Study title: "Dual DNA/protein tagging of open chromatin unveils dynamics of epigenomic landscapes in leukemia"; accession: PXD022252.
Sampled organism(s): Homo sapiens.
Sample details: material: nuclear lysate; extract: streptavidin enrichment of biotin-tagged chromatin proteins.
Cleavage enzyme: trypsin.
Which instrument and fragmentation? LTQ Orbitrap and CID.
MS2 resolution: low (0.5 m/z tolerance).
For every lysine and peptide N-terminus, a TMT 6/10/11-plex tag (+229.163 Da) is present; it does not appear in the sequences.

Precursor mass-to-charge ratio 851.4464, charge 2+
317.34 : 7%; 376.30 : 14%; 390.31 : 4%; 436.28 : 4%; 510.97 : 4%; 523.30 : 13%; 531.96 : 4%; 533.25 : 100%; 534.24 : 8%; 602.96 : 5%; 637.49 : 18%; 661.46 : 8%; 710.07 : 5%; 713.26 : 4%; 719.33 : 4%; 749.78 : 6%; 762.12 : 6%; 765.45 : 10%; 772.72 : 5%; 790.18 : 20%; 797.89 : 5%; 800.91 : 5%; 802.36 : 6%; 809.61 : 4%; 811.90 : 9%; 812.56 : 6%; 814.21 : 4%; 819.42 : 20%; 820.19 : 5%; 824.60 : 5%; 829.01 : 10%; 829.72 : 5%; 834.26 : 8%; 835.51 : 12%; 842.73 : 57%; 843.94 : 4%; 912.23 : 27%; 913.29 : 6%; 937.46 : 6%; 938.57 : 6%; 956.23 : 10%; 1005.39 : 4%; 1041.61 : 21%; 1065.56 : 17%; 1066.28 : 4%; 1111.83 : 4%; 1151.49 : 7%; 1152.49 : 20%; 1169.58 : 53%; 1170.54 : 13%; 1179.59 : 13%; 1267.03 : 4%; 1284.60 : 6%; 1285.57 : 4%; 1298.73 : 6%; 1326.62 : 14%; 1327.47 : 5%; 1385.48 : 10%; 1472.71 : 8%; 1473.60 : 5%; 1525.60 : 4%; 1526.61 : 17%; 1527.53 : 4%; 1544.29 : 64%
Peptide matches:
* STDQEFQNFK, confident, 99%
PTMs: only the fixed ones
Theoretical neutral mass: 1700.8775 Da
Error: +0.4 ppm
Protein match: Centromere-associated protein E (CENPE, Q02224)
Location: 814-823
Organism: Homo sapiens
Precursor neutral mass: 1700.878 Da
Annotation:
317.34 : 7% b(1)+; 376.30 : 14% y(1)+; 390.31 : 4% a(2)+; 436.28 : 4% unknown; 510.97 : 4% unknown; 523.30 : 13% y(2)+; 531.96 : 4% unknown; 533.25 : 100% b(3)+; 534.24 : 8% b(3)+ isotope; 602.96 : 5% unknown; 637.49 : 18% y(3)+; 661.46 : 8% b(4)+; 710.07 : 5% unknown; 713.26 : 4% unknown; 719.33 : 4% unknown; 749.78 : 6% unknown; 762.12 : 6% unknown; 765.45 : 10% y(4)+; 772.72 : 5% unknown; 790.18 : 20% unknown; 797.89 : 5% unknown; 800.91 : 5% unknown; 802.36 : 6% unknown; 809.61 : 4% unknown; 811.90 : 9% unknown; 812.56 : 6% unknown; 814.21 : 4% unknown; 819.42 : 20% unknown; 820.19 : 5% unknown; 824.60 : 5% unknown; 829.01 : 10% unknown; 829.72 : 5% unknown; 834.26 : 8% unknown; 835.51 : 12% unknown; 842.73 : 57% precursor-H2O++; 843.94 : 4% unknown; 912.23 : 27% unknown; 913.29 : 6% unknown; 937.46 : 6% b(6)+; 938.57 : 6% unknown; 956.23 : 10% unknown; 1005.39 : 4% unknown; 1041.61 : 21% y(6)+; 1065.56 : 17% b(7)+; 1066.28 : 4% unknown; 1111.83 : 4% unknown; 1151.49 : 7% unknown; 1152.49 : 20% y(7)-NH3+; 1169.58 : 53% y(7)+; 1170.54 : 13% y(7)+ isotope; 1179.59 : 13% b(8)+; 1267.03 : 4% unknown; 1284.60 : 6% y(8)+; 1285.57 : 4% y(8)+ isotope; 1298.73 : 6% unknown; 1326.62 : 14% b(9)+; 1327.47 : 5% b(9)+ isotope; 1385.48 : 10% unknown; 1472.71 : 8% unknown; 1473.60 : 5% unknown; 1525.60 : 4% unknown; 1526.61 : 17% unknown; 1527.53 : 4% unknown; 1544.29 : 64% unknown